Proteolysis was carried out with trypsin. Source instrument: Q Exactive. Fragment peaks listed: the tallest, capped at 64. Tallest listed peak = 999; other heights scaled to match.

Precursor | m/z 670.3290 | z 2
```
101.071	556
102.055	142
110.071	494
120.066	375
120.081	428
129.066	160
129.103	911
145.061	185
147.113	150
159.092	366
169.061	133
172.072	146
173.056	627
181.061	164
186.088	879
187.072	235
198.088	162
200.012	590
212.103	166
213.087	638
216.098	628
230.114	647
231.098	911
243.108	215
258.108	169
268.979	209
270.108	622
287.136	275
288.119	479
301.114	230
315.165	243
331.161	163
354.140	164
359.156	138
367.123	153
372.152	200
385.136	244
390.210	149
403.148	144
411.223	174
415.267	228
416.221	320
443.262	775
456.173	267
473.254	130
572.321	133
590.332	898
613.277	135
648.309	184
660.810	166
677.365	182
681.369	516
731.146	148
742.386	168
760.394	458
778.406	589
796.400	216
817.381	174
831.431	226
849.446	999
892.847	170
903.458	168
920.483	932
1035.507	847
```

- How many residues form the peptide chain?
  A total of 13 residues.

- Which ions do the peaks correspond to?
  - 120.066: y1
- 443.262: b4
- 590.332: b5
- 677.365: b6
- 778.406: b7
- 849.446: b8
- 920.483: b9
- 1035.507: b10
- 102.055: y1-18
- 230.114: y2-18
- 231.098: y2-17
- 287.136: y3-18
- 288.119: y3-17
- 403.148: y4-17
- 572.321: b5-18
- 760.394: b7-18
- 831.431: b8-18
- 416.221: b8-18^2+
- 903.458: b9-17
- 415.267: a4
- 145.061: int DG-28
- 173.056: int DG
- 186.088: int GQ
- 187.072: int AD
- 198.088: int SQ-18
- 216.098: int SQ
- 258.108: int AAD
- 301.114: int DGQ
- 315.165: int SQV
- 331.161: int STAA
- 359.156: int TAAD
- 372.152: int ADGQ
- 101.071: Imm-Q
- 120.081: Imm-F

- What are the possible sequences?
  KSQVFSTAADGQT 99%

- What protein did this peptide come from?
  Chaperone protein DnaK (dnaK, A0A0B7GVT9, Treponema phagedenis), residues 416 to 428 (not unique: other genes encoding it, 3).

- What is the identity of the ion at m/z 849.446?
  The signal at m/z 849.446 is annotated b8: the first 8 residues (KSQVFSTA), charge 1+.